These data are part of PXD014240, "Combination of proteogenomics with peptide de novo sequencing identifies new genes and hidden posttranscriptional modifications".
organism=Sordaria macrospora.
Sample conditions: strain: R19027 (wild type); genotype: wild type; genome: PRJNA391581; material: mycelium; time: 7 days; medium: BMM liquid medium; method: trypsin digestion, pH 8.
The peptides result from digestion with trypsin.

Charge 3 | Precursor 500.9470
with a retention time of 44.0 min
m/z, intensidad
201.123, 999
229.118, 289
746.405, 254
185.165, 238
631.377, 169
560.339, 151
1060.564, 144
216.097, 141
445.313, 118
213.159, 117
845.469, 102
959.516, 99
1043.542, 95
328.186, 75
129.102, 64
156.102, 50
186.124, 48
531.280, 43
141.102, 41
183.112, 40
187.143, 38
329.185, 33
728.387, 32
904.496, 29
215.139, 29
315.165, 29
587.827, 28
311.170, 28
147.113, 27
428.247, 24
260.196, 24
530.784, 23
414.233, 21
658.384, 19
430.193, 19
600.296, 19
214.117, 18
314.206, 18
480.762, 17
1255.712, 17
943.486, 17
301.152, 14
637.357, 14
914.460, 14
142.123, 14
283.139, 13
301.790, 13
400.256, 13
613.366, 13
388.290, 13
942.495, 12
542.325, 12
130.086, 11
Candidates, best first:
#1 DIVITNVDAN(deam)GKLK | almost certain, 99%
Modifications: deamidation on N10
Formula: C65H113N17O23
Calculated monoisotopic mass: 1499.8195 Da
Matched intensity: 88%
Backbone bonds with an ion: 12 of 13
From protein: Probable endonuclease LCL3 (SMACR_05033, A0A8S9A2R0)
Position in protein: 649-662
Observed mass: 1499.819 Da
Order not shown by the fragments: D1-I2
Annotation: 129.102 (y1-H2O), 130.086 (y1-NH3), 147.113 (y1), 185.165 (IV-CO internal), 186.124 (GK internal), 187.143 (IT-CO internal), 201.123 (a2), 213.159 (IV internal), 214.117 (NV internal), 215.139 (IT internal), 216.097 (TN internal), 229.118 (b2), 260.196 (y2), 301.152 (N(deam)GK internal), 314.206 (VIT internal), 315.165 (TNV internal), 328.186 (b3), 388.290 (y3), 414.233 (y8-H2O²⁺), 428.247 (VITN internal), 430.193 (TNVD internal), 445.313 (y4), 530.784 (y10²⁺), 560.339 (y5), 631.377 (y6), 728.387 (y7-H2O), 746.405 (y7), 845.469 (y8), 942.495 (y9-NH3), 959.516 (y9), 1043.542 (y10-NH3), 1060.564 (y10)